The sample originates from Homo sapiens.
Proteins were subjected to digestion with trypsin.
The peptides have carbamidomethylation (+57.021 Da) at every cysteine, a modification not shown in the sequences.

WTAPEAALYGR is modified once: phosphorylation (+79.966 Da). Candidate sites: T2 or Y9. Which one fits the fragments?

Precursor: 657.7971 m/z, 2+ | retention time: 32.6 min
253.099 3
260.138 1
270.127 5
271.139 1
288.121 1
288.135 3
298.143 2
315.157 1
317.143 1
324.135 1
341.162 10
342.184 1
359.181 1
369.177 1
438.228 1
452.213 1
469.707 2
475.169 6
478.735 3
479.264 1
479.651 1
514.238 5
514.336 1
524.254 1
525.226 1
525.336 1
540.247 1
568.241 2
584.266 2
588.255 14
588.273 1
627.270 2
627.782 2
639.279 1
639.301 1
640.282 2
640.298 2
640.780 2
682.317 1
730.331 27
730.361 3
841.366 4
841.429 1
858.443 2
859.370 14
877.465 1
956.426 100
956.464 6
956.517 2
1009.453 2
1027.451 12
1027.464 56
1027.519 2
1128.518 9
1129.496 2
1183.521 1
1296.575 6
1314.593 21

The modification must be on Y9, not on T2, to fit y6 at 730.331, y8 at 956.426 and y9 at 1027.464. The site is Y9: WTAPEAALY[Phospho]GR.

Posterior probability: 99%
Annotated peaks:
- 260.138: a2
- 270.127: b2-H2O
- 288.135: b2
- 341.162: b3-H2O
- 369.177: internal-APEA
- 469.707: y8-H2O++
- 475.169: y3
- 514.238: y9++
- 588.255: y4
- 730.331: y6
- 841.366: y7-H2O
- 859.370: y7
- 956.426: y8
- 1009.453: y9-H2O
- 1027.464: y9
- 1128.518: y10
- 1314.593: parent